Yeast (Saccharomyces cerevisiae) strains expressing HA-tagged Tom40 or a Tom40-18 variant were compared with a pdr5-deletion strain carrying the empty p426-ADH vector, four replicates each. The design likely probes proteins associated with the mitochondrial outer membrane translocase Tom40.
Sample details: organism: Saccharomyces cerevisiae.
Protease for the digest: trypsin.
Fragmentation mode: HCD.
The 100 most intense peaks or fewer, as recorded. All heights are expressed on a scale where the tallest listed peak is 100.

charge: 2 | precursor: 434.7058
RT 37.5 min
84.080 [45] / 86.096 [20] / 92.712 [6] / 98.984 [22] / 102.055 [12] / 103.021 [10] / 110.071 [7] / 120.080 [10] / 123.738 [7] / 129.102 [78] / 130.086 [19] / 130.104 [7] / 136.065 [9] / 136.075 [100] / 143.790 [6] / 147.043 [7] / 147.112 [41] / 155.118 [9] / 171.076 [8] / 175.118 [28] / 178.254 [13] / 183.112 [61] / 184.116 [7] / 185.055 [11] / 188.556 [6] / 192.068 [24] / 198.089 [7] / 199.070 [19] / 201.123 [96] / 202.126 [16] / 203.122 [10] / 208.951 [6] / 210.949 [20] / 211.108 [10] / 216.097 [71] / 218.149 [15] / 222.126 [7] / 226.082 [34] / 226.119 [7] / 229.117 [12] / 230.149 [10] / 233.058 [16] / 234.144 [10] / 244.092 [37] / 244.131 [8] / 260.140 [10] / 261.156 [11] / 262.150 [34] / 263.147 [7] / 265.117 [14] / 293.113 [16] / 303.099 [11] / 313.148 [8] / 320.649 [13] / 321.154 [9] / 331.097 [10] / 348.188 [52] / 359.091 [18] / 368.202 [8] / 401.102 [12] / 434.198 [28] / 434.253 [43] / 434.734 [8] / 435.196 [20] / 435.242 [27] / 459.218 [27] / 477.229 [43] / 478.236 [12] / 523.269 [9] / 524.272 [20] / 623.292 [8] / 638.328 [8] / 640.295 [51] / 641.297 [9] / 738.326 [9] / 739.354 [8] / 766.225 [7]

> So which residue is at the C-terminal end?
Lysine, K.

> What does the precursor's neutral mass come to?
867.397 Da, from (m/z − 1.00728) × 2.

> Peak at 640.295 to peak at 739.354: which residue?
With a residue mass of 99.068, valine (V) matches the gap of 99.059.

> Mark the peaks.
147.112,y1
261.156,y2
348.188,y3
477.229,y4
640.295,y5
320.649,y5^2
739.354,y6
229.117,b2
129.102,y1-H2O
130.086,y1-NH3
244.131,y2-NH3
459.218,y4-H2O
211.108,b2-H2O
102.055,a1
201.123,a2
84.080,imm K-NH3
136.075,imm Y
130.104,y1-H2O M+1
202.126,a2 M+1
321.154,y5^2 M+1
478.236,y4 M+1
641.297,y5 M+1

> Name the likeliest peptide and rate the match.
EVYESNK [firm, 99%]

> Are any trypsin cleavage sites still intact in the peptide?
No, none.

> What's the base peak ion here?
The ion imm Y accounts for m/z 136.075: the immonium ion of tyrosine.

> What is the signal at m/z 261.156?
The identity of the m/z 261.156 peak is y2: the last 2 residues (NK), charge 1+.

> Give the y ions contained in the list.
y1, y2, y3, y4, y5 and y6.